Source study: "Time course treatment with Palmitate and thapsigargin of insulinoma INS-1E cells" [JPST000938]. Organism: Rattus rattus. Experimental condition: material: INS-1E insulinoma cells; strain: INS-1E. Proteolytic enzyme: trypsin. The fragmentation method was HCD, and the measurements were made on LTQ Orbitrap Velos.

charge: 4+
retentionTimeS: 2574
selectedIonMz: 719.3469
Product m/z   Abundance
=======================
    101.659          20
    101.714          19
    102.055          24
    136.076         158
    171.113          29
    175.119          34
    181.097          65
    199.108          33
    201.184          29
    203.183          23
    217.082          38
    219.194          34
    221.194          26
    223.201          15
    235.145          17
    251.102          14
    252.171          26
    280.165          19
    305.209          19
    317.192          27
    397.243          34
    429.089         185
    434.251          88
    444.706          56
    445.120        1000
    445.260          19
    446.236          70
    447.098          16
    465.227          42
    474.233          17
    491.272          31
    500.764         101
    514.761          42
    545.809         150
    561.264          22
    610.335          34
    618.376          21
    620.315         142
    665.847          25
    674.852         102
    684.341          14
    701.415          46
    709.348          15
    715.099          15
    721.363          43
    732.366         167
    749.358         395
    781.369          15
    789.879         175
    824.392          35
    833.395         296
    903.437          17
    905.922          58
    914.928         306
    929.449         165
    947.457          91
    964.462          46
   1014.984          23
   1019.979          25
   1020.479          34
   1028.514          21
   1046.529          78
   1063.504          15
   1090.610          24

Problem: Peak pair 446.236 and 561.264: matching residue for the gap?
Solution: The gap amounts to 115.028; the matching residue is aspartate (D) at residue mass 115.027.

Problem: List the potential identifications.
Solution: [iTRAQ8plex]-EGEEPTVYSDDEEPK[iTRAQ8plex]DEAAR
Assignment confidence: 99%

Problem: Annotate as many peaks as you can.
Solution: E immonium at 102.055, Y immonium at 136.076, PT-CO internal at 171.113, y1+ at 175.119, PT-H2O internal at 181.097, PT internal at 199.108, YS internal at 251.102, intact tag at 305.209, y3+ at 317.192, b1+ at 434.251, y4+ at 446.236, b2+ at 491.272, y7++ at 545.809, y5+ at 561.264, y8++ at 610.335, b3+ at 620.315, y9-H2O++ at 665.847, y9++ at 674.852, y16+++ at 709.348, prec-NH3++++ at 715.099, a4+ at 721.363, y10++ at 732.366, b4+ at 749.358, y11-NH3++ at 781.369, y11++ at 789.879, y12-H2O++ at 824.392, y12++ at 833.395, y13-H2O++ at 905.922, y13++ at 914.928, b6-H2O+ at 929.449, b6+ at 947.457, y14++ at 964.462, y15++ at 1014.984, b7-H2O+ at 1028.514, b7+ at 1046.529, y16++ at 1063.504, y7+ at 1090.610

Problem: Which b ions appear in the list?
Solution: b1, b2, b3, b4, b6 and b7.

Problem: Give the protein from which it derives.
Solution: Membrane-associated progesterone receptor component 1 (Pgrmc1, P70580, Rattus norvegicus), residues 173 to 192.

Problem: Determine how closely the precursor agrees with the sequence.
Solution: The calculated m/z equals 719.3489; accordingly, the error equals -2.8 ppm.